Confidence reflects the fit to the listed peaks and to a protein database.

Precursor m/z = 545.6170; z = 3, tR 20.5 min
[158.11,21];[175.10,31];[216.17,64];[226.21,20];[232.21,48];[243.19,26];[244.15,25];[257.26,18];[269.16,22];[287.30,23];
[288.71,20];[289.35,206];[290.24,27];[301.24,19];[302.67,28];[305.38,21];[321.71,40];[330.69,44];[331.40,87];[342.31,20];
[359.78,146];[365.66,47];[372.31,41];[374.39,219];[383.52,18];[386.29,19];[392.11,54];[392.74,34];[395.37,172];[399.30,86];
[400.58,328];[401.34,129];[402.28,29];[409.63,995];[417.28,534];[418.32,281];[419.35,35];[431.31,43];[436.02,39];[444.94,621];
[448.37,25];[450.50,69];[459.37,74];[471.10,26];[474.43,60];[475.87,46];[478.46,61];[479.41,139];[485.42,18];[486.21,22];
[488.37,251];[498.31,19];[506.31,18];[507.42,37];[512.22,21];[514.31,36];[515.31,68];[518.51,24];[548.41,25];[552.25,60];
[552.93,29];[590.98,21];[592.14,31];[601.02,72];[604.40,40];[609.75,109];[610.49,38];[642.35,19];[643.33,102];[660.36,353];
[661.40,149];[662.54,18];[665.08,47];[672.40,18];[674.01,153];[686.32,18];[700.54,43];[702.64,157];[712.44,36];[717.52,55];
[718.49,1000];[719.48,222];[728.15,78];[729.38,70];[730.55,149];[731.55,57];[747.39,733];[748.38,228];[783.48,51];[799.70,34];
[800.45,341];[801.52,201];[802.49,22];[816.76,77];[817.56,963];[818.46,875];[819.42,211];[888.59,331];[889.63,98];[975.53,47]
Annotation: 175.10 = y1, 232.21 = y2, 289.35 = y3, 417.28 = y4, 660.36 = y6, 747.39 = y7, 374.39 = y7++, 409.63 = y8++, 459.37 = y9++, 604.40 = b3, 718.49 = b5, 359.78 = b5++, 817.56 = b6, 888.59 = b7, 444.94 = b7++, 975.53 = b8, 674.01 = b11++, 702.64 = b12++, 399.30 = y4-H2O, 514.31 = y5-H2O, 515.31 = y5-NH3, 643.33 = y6-NH3, 479.41 = b8-H2O++ or y10-NH3++, 609.75 = b10++ or y13++, 719.48 = b5 M+1, 748.38 = y7 M+1, 889.63 = b7 M+1
Suggested sequence: [iTRAQ8plex]-LEGGGVASQDQGGR [0.99]
Modifications: an iTRAQ 8-plex tag on the N-terminus | Monoisotopic mass: 1633.8327 Da | Mass error: -2.1 ppm | Cleavages seen: 9 of 13 | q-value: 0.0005 | Protein match: Scaffold attachment factor B2 (Safb2, A0A8I6AJV7) | Neutral mass: 1633.829 Da

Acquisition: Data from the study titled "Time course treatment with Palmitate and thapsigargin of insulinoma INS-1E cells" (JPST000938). This one is from Rattus rattus. Sample conditions: material: INS-1E insulinoma cells; strain: INS-1E. Enzymatic digestion was performed using trypsin. Acquisition details: instrument LTQ Orbitrap Velos, fragmentation CID. The fragment scans are low resolution (about ±0.5 m/z).